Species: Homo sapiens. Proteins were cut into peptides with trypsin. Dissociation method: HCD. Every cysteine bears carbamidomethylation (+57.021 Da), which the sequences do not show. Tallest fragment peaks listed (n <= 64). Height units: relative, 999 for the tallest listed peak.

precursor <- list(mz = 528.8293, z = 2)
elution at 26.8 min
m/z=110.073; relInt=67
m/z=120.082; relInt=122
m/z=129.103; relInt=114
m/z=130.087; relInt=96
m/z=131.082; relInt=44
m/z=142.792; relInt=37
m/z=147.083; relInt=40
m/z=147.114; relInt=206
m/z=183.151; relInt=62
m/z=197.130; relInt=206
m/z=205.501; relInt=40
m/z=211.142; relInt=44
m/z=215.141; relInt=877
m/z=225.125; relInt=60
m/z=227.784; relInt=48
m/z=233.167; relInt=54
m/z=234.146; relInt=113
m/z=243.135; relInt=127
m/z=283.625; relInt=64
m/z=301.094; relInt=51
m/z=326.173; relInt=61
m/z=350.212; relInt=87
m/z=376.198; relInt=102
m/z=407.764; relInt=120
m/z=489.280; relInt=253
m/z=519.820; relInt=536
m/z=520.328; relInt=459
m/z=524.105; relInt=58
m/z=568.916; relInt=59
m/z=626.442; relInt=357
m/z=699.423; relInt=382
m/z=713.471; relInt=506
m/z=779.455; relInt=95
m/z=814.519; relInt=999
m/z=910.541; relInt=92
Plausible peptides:
- ELTSPRLIK (near certain, 99%)
Mods: none
Elemental formula: C47H85N13O14
Precursor mass error: +9.6 ppm
Explained intensity: 63%
From protein: Sulfotransferase 4A1 (SULT4A1, Q9BR01)
Location: 101-109
Taxon: Homo sapiens
Order taken from the database: E1-L2, P5-I8
Matched peaks:
y1	147.114
y5	626.442
y6	713.471
y7	814.519
y7++	407.764
b2	243.135
b8	910.541
y1-H2O	129.103
y1-NH3	130.087
b2-H2O	225.125
b3-H2O	326.173
a2	215.141
precursor-H2O++	519.820